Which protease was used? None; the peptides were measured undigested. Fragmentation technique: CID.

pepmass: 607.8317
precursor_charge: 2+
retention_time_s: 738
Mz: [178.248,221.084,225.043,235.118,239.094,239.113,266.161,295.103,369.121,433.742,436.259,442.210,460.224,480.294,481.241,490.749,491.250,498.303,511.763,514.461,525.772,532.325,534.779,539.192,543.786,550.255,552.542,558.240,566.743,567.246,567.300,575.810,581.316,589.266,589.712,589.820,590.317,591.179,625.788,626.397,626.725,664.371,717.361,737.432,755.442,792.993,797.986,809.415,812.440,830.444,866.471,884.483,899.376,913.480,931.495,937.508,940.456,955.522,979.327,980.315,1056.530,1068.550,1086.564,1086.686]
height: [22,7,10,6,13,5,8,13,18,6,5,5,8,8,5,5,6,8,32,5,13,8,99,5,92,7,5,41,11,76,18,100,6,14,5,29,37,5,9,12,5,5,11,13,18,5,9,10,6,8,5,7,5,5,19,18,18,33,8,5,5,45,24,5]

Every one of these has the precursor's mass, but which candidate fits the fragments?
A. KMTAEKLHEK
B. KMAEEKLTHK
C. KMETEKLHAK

B, KMAEEKLTHK. Matched b and y ions per candidate: 5 for A, 14 for B and 5 for C.

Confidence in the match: 0.99
Ion assignments:
  239.113 internal-TH
  266.161 y2-H2O
  433.742 y7-H2O^2+
  442.210 b4-H2O
  460.224 b4
  480.294 y4-H2O
  498.303 y4
  525.772 b9-H2O^2+
  534.779 b9^2+
  543.786 y9^2+
  589.266 b5
  626.397 y5
  717.361 b6
  737.432 y6-H2O
  755.442 y6
  812.440 b7-H2O
  830.444 b7
  866.471 y7-H2O
  884.483 y7
  913.480 b8-H2O
  931.495 b8
  937.508 y8-H2O
  955.522 y8
  1068.550 b9
  1086.564 y9